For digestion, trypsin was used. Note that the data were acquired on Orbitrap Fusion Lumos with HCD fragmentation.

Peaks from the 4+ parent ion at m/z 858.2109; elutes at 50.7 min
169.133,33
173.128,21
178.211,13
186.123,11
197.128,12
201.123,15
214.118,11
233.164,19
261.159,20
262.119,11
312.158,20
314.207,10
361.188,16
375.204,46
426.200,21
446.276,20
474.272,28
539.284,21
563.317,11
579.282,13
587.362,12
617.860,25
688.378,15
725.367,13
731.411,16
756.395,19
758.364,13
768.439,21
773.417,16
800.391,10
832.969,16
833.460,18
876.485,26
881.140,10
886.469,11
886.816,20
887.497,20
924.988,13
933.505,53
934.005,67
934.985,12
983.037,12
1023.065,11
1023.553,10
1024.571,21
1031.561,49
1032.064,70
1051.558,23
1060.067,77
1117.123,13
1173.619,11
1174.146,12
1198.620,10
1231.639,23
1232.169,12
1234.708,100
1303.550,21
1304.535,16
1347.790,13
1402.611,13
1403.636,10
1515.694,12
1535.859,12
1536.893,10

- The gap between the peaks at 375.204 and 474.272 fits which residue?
  The step is 99.068; valine (V) has residue mass 99.068 and matches it.

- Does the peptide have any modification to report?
  No, none to report.

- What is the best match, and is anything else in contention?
  IFNVLGEPVDNLGPVNSESTLPIHRPAPAFTK
Confidence in the match: 0.99
Other contenders: -

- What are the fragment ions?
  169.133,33 [int PV-28]
173.128,21 [unknown]
178.211,13 [unknown]
186.123,11 [int NV-28]
197.128,12 [int PV]
201.123,15 [unknown]
214.118,11 [int NV]
233.164,19 [a2]
261.159,20 [b2]
262.119,11 [int FN]
312.158,20 [int PVD]
314.207,10 [unknown]
361.188,16 [int FNV]
375.204,46 [b3]
426.200,21 [int PVDN]
446.276,20 [a4]
474.272,28 [b4]
539.284,21 [int PVDNL]
563.317,11 [y5]
579.282,13 [unknown]
587.362,12 [b5]
617.860,25 [y11(2+)]
688.378,15 [unknown]
725.367,13 [unknown]
731.411,16 [y7]
756.395,19 [b7-17]
758.364,13 [unknown]
768.439,21 [y14(2+)]
773.417,16 [b7]
800.391,10 [unknown]
832.969,16 [y15(2+)]
833.460,18 [unknown]
876.485,26 [y16(2+)]
881.140,10 [unknown]
886.469,11 [y25(3+)]
886.816,20 [unknown]
887.497,20 [y8]
924.988,13 [y17-17(2+)]
933.505,53 [y17(2+)]
934.005,67 [y17(2+)+i]
934.985,12 [unknown]
983.037,12 [y18(2+)]
1023.065,11 [y19-17(2+)]
1023.553,10 [unknown]
1024.571,21 [y9]
1031.561,49 [y19(2+)]
1032.064,70 [y19(2+)+i]
1051.558,23 [y20-17(2+)]
1060.067,77 [y20(2+)]
1117.123,13 [unknown]
1173.619,11 [y22(2+)]
1174.146,12 [unknown]
1198.620,10 [b11]
1231.639,23 [unknown]
1232.169,12 [unknown]
1234.708,100 [y11]
1303.550,21 [unknown]
1304.535,16 [unknown]
1347.790,13 [y12]
1402.611,13 [unknown]
1403.636,10 [unknown]
1515.694,12 [unknown]
1535.859,12 [y14]
1536.893,10 [unknown]

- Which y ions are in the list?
  y5, y7, y8, y9, y11, y12, y14, y15, y16, y17, y18, y19, y20, y22 and y25.